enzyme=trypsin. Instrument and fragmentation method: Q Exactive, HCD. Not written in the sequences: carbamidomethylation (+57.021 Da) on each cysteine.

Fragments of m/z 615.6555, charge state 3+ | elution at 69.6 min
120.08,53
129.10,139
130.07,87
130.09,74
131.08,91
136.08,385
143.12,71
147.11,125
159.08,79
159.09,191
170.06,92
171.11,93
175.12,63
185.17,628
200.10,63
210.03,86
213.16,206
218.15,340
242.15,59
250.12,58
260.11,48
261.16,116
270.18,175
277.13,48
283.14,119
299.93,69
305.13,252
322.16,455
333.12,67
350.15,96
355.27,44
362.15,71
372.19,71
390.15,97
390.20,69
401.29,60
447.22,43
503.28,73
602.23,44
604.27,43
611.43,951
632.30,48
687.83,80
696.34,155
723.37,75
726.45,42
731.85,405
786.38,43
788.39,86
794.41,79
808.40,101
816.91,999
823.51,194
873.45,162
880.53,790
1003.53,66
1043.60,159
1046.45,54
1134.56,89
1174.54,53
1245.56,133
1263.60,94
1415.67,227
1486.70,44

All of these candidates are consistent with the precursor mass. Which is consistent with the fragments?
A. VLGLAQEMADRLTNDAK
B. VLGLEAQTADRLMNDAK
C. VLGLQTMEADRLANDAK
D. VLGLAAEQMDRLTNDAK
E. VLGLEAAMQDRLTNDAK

(A)

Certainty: 0.99
Peak annotations: {"y1": 147.11, "y2": 218.15, "y4": 447.22, "y10": 1134.56, "y11": 1263.60, "y11++": 632.30, "y12++": 696.34, "y13++": 731.85, "y14++": 788.39, "y15++": 816.91, "y16++": 873.45, "b2": 213.16, "b3": 270.18, "y1-H2O": 129.10, "y1-NH3": 130.09, "y12-NH3++": 687.83, "y15-NH3++": 808.40, "a2": 185.17, "int(GLA)": 242.15}
Probably co-isolated: WYGPDPILIR (2+), giving y1 175.12, b2 350.15, y3 401.29, y5 611.43, y6 726.45, y7 823.51, y8 880.53, y9 1043.60